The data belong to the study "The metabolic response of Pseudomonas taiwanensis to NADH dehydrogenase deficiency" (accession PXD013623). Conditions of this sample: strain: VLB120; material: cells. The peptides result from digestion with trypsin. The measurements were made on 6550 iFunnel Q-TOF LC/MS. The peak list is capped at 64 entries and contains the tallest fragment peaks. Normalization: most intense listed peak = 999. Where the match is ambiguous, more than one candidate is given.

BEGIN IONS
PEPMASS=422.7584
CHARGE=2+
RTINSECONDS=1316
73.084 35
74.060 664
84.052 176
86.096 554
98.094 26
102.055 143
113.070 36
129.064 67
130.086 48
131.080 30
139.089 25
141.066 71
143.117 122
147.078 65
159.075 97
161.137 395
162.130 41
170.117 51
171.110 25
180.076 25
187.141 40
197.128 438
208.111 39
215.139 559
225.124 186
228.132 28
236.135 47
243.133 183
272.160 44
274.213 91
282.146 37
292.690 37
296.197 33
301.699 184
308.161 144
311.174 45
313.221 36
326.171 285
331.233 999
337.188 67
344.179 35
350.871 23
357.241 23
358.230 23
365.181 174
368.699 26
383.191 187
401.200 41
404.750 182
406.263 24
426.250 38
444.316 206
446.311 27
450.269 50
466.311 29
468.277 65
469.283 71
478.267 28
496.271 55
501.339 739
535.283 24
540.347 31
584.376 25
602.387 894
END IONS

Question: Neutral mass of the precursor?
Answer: First m/z − 1.00728, then × 2: 843.502 Da.

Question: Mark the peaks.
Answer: y3 (331.233), y4 (444.316), y5 (501.339), b2 (215.139), b3 (344.179), b4 (401.200), y1-NH3 (130.086), y3-H2O (313.221), b2-H2O (197.128), b3-H2O (326.171), b4-H2O (383.191), b5-H2O (496.271), a1 (74.060), a2 (187.141), internal LE-H2O (225.124), internal LE (243.133), imm(L/I) (86.096), imm(E) (102.055)

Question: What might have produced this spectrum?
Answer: TLEGLLAK
Conf.: 95%
Close rivals: none

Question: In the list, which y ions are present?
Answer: y3, y4 and y5.

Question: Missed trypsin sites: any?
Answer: Missed cleavages: none.